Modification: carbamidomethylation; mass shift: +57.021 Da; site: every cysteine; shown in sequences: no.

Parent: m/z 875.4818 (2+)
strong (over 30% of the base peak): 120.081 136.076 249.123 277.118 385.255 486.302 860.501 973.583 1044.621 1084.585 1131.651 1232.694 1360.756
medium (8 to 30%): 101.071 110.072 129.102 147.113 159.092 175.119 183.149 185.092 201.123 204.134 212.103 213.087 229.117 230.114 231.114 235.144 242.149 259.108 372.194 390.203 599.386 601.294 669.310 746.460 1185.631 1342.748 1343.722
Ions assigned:
* 101.07 = Q immonium
* 120.08 = F immonium
* 175.12 = y1
* 212.10 = internal QT-H2O
* 230.11 = internal QT
* 242.15 = internal LQ
* 249.12 = a2
* 259.11 = b2-H2O
* 277.12 = b2
* 372.19 = b3-H2O
* 385.26 = y3
* 390.20 = b3
* 486.30 = y4
* 599.39 = y5
* 601.29 = b5-H2O
* 746.46 = y6
* 860.50 = y7
* 973.58 = y8
* 1044.62 = y9
* 1131.65 = y10
* 1232.69 = y11
* 1342.75 = y12-H2O
* 1343.72 = y12-NH3
* 1360.76 = y12
Putative IDs:
1) EFLQTSAINFLTPLR, 99%
Modifications: none
Monoisotopic mass: 1748.9461 Da
Bonds covered: 12 of 14
From protein: Endophilin-B2b isoform X1 (sh3glb2b, A0A8M9Q303)
Species: Danio rerio
Stretches of unproven order: E1-F2, P13-L14

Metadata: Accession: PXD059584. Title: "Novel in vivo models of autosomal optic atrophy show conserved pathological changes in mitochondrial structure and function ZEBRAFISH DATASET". Origin (species): Danio rerio. Digestion of the proteins employed trypsin. Measurements were performed with Q Exactive as the instrument. The peak lists were processed by MaxQuant, which moves fragments of known charge to their 1+ m/z.